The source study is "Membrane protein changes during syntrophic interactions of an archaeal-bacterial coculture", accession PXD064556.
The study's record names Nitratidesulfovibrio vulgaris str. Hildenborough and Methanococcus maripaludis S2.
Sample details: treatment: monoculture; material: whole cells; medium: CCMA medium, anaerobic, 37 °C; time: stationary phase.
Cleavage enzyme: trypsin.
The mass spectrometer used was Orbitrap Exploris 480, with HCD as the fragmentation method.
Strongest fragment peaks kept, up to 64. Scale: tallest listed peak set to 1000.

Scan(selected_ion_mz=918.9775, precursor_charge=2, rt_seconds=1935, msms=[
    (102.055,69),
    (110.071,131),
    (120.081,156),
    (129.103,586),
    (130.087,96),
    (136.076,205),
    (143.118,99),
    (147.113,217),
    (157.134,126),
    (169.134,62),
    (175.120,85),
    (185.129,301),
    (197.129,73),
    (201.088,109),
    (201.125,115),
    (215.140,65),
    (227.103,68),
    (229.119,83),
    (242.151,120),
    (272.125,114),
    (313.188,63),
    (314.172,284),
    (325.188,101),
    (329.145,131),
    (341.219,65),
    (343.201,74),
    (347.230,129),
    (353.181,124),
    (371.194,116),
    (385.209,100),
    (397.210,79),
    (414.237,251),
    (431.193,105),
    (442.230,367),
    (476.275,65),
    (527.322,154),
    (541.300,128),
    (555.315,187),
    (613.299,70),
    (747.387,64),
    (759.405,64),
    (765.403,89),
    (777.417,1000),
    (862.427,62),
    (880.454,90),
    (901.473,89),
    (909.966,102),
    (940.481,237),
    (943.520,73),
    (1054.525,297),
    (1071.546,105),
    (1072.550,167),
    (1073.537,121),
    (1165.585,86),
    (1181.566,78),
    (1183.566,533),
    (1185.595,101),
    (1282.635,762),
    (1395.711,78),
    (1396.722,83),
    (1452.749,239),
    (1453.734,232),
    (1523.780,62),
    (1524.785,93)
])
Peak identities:
- y1+, 147.113
- y3+, 347.230
- y4+, 476.275
- y7+, 777.417
- y8+, 940.481
- y9+, 1054.525
- y10+, 1183.566
- y11+, 1282.635
- y12+, 1395.711
- y13+, 1452.749
- y14+, 1523.780
- y16++, 862.427
- b2+, 185.129
- b3+, 314.172
- b4+, 385.209
- b5+, 442.230
- b6+, 555.315
- y1-H2O+, 129.103
- y1-NH3+, 130.087
- y7-H2O+, 759.405
- a2+, 157.134
- a5+, 414.237
- a6+, 527.322
- prec-H2O++, 909.966
- AE internal, 201.088
- SI internal, 201.125
- VE internal, 229.119
- AGI internal, 242.151
- AEA internal, 272.125
- AEAG internal, 329.145
- AGIV internal, 341.219
- EAGI internal, 371.194
- PGFE internal, 431.193
- imm. E, 102.055
- imm. F, 120.081
- imm. Y, 136.076
- y12+ 13C, 1396.722
- y14+ 13C, 1524.785
Best hit: IAEAGIVENYPGFESIK - very high
PTMs: none | Monoisotopic mass: 1835.9305 Da | Intensity explained: 76% | Bond coverage: 13 of 16 | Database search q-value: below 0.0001 | Protein: Thioredoxin reductase (trxB, Q6LYN1) | Protein's organism: Methanococcus maripaludis | Precursor neutral mass: 1835.940 Da | Order taken from the database: P11-F13, S15-I16